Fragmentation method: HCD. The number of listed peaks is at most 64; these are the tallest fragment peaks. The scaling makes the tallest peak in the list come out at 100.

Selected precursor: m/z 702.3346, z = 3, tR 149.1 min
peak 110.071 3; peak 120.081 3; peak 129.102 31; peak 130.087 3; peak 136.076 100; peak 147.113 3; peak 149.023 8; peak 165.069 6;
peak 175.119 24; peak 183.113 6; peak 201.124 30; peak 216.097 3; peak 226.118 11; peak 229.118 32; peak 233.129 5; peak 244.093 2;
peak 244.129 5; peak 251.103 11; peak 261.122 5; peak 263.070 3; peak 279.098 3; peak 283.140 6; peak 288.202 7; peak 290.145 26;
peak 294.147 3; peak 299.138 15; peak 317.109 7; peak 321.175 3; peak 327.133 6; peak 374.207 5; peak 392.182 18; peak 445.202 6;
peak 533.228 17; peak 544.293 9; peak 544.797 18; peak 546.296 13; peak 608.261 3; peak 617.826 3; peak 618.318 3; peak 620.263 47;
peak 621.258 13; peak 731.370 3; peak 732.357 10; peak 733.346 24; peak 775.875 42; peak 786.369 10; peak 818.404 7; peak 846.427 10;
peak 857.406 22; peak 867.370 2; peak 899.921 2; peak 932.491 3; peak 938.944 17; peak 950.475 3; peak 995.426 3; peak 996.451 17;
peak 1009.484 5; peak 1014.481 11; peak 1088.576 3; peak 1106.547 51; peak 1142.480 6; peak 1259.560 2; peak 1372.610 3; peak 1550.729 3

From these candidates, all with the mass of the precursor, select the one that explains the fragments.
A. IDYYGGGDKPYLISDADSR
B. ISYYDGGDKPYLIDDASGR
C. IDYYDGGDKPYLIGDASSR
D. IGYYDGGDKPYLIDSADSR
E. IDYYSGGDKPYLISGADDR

Answer: E
Ion matches (b and y): 8 for A, 11 for B, 8 for C, 2 for D and 18 for E.

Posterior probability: 99%
Peak identities:
imm. Y 136.076
y1 175.119
a2 201.124
internal-SGA 216.097
b2 229.118
internal-PY-CO 233.129
internal-GAD 244.093
internal-DK 244.129
internal-YS 251.103
internal-PY 261.122
internal-DY 279.098
y2 290.145
internal-YY-CO 299.138
internal-SGGD 317.109
internal-YY 327.133
internal-PYL 374.207
b3 392.182
y5 533.228
y11^2+ 617.826
y6 620.263
y14^2+ 732.357
y7 733.346
y15^2+ 775.875
y8 846.427
y16^2+ 857.406
b17-NH3^2+ 899.921
y17^2+ 938.944
y18^2+ 996.451
y9 1009.484
y10 1106.547
b11 1259.560
y15 1550.729